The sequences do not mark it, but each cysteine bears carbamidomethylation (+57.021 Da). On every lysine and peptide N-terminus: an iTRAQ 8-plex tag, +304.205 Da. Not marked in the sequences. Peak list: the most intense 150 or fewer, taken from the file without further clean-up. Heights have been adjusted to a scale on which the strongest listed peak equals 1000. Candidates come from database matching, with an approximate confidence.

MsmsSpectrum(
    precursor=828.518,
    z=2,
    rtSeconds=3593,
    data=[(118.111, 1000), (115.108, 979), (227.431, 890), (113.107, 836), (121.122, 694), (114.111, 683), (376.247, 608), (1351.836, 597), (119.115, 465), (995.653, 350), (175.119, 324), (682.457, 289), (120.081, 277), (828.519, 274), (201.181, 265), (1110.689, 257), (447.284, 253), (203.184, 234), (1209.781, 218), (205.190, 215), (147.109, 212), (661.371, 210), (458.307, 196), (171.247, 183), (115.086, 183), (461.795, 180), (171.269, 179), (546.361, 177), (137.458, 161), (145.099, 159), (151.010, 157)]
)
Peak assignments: 175.12 -> y1 +R; 682.46 -> y6; 995.65 -> y9 +LLS; 1110.69 -> y10 +D; 376.25 -> b1 +A; 447.28 -> b2 +A; 546.36 -> b3 +V; 661.37 -> b4 +D; 828.52 -> precursor(2+); 113.11 -> reporter; 114.11 -> reporter; 115.11 -> reporter; 118.11 -> reporter; 119.12 -> reporter; 121.12 -> reporter
ID: AAVDLLSPLALLR
Certainty: very strong
Close rivals: none found
PTMs: only the fixed ones
Calculated monoisotopic mass: 1655.0288 Da
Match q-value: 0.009
Neutral mass: 1655.021 Da

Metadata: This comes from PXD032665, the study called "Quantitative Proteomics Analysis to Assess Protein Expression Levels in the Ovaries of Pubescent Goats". Sample from Capra hircus. Recorded for this sample: strain: Anhui white goat; material: ovary; itraq mix: prepubertal and pubertal ovaries. Proteolysis was carried out with trypsin. MS instrument: Q Exactive HF.